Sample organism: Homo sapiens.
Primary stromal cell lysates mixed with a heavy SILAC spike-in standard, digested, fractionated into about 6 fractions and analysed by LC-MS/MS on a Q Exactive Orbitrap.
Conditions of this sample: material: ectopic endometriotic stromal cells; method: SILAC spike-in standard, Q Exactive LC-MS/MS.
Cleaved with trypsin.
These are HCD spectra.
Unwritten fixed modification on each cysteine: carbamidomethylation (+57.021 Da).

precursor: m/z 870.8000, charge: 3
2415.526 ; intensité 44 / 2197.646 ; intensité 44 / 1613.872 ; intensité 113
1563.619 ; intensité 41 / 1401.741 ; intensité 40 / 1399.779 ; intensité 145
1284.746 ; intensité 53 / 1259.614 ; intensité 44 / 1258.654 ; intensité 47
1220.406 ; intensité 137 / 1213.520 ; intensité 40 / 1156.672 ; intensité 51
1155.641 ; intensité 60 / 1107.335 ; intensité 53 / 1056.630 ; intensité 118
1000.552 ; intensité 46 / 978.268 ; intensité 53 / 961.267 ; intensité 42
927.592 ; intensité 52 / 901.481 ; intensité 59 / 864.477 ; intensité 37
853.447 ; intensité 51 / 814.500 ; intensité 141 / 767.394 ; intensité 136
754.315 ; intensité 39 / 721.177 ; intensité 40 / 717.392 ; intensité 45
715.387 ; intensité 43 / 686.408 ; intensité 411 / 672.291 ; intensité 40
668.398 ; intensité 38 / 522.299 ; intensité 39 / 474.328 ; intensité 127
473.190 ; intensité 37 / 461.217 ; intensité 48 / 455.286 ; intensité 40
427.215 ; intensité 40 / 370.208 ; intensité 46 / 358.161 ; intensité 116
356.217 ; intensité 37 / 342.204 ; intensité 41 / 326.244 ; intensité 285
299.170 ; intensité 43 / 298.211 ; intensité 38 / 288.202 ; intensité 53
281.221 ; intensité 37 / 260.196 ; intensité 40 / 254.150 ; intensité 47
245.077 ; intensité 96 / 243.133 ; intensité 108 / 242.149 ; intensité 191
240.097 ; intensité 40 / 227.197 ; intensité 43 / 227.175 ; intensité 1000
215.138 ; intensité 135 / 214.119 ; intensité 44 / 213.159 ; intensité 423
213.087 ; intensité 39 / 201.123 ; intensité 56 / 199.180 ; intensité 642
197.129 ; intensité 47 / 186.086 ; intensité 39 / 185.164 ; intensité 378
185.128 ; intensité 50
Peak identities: {"227.175": "b(2)", "199.180": "a(2)", "213.159": "int LV", "686.408": "y(6)", "185.164": "int LV-CO", "326.244": "b(3)", "1399.779": "y(12)", "814.500": "y(7)", "215.138": "int TL", "474.328": "y(4)", "1056.630": "y(9)", "358.161": "int LED", "1613.872": "y(14)", "243.133": "int LE", "245.077": "int ED", "1284.746": "y(11)", "927.592": "y(8)", "197.129": "int TL-H2O", "342.204": "int VLE", "455.286": "y(8)-H2O^2", "427.215": "int PDTL", "260.196": "y(2)", "186.086": "int NA", "213.087": "int PD", "668.398": "y(6)-H2O", "473.190": "int DEVE"}
Best match: LLVLEDENAN(+0.98)VDEVELKPDTLIK, 65%; or LLVLEDENANVDEVELKPDTLIK at M+1, 20%; or LLVLEDEN(+0.98)ANVDEVELKPDTLIK, 10%
From protein: Cullin-1 (CUL1, Q13616)
Location: 648-670
Protein's organism: Homo sapiens
Measured neutral mass: 2609.378 Da